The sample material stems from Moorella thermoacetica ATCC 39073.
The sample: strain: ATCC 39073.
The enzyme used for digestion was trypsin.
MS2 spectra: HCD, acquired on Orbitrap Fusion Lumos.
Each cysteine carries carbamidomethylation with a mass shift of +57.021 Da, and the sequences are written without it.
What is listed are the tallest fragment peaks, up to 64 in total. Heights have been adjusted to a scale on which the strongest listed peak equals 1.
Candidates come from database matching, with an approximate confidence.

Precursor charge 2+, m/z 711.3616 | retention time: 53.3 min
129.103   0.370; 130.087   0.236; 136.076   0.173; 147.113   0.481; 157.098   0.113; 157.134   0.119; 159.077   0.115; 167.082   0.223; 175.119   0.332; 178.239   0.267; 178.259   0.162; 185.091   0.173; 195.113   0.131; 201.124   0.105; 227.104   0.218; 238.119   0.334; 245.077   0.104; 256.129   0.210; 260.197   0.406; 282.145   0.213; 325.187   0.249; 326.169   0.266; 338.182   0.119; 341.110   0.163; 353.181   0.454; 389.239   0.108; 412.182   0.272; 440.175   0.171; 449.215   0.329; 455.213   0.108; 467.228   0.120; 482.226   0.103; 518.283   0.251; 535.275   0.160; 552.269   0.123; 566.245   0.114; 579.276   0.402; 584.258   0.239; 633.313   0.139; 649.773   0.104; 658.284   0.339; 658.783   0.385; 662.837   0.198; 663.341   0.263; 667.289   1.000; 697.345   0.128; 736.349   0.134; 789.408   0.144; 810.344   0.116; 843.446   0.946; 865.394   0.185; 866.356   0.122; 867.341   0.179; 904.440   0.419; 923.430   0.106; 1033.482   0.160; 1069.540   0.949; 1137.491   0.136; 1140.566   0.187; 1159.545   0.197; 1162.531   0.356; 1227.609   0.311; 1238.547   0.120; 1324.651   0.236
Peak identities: {"y1-18": 129.103, "y1-17": 130.087, "y1": 147.113, "PS-28 internal": 157.098, "SA internal": 159.077, "PS-18 internal": 167.082, "PS internal": 185.091, "b2": 195.113, "PE internal": 227.104, "PSA-18 internal": 238.119, "DE internal": 245.077, "PSA internal": 256.129, "y2": 260.197, "b3": 282.145, "a4": 325.187, "PLD internal": 326.169, "b4": 353.181, "y3": 389.239, "EPLD internal": 455.213, "PSAPE internal": 482.226, "y4": 518.283, "y9(2+)": 535.275, "PEPLD internal": 552.269, "b6": 579.276, "PLDEE internal": 584.258, "y5": 633.313, "y12(2+)": 662.837, "y12(2+) iso1": 663.341, "b8": 789.408, "y7": 843.446, "b9": 904.440, "b10": 1033.482, "y9": 1069.540, "y10": 1140.566, "b11": 1162.531, "y11": 1227.609, "y12": 1324.651}
Suggested sequence: PPSAPEPLDEELK
Assignment confidence: 0.99
Calculated monoisotopic mass: 1420.7086 Da
Error: +0.1 ppm
Explained intensity: 64%
Bond coverage: 10 of 12
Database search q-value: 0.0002
Source protein: Methionine--tRNA ligase (metG, Q2RMF2)
Taxon: Moorella thermoacetica
Termini: one end was not made by the enzyme
Residues the ladder does not order: P5-E6, P7-L8